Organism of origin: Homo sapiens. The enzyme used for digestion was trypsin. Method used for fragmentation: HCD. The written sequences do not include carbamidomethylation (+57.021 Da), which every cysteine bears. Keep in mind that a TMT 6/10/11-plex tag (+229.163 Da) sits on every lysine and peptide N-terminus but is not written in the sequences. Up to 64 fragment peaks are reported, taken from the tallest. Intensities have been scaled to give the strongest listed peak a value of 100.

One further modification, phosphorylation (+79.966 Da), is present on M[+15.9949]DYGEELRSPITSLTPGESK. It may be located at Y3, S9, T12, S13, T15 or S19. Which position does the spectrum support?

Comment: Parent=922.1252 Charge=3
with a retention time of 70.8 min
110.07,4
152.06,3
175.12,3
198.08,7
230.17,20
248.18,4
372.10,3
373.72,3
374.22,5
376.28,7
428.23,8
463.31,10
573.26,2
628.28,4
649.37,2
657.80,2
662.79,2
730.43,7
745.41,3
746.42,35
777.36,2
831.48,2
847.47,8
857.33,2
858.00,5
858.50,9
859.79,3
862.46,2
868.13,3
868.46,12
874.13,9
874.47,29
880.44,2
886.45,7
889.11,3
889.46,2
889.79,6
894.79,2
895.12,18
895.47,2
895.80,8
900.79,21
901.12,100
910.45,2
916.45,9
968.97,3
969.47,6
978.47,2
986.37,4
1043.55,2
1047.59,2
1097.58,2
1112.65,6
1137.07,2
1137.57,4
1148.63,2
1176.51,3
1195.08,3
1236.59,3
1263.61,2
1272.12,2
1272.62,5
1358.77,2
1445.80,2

The position is Y3, as in M[+15.9949]DY[+79.9663]GEELRSPITSLTPGESK. The evidence from y14++ at 858.00 and y12 at 1445.80 fits Y3 and not S9. A fit to y14++ at 858.00, y9 at 1148.63 and y11 at 1358.77 is obtained with Y3 and not with T12. On the basis of y14++ at 858.00, y8 at 1047.59 and y9 at 1148.63, the site that fits is Y3, not S13.

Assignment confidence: 0.98
Assigned peaks: cleaved tag (230.17), y5++ (373.72), y1 (376.28), b2-CH4SO (428.23), y2 (463.31), y4 (649.37), y5 (746.42), y6 (847.47), b5-CH4SO (857.33), y14++ (858.00), y14++ isotope (858.50), precursor-H3PO4+++ (889.46), precursor-H3PO4+++ isotope (889.79), precursor-CH4SO+++ (900.79), precursor-NH3+++ (916.45), b6-CH4SO (986.37), y8 (1047.59), y18++ (1137.07), y18++ isotope (1137.57), y9 (1148.63), y11 (1358.77), y12 (1445.80)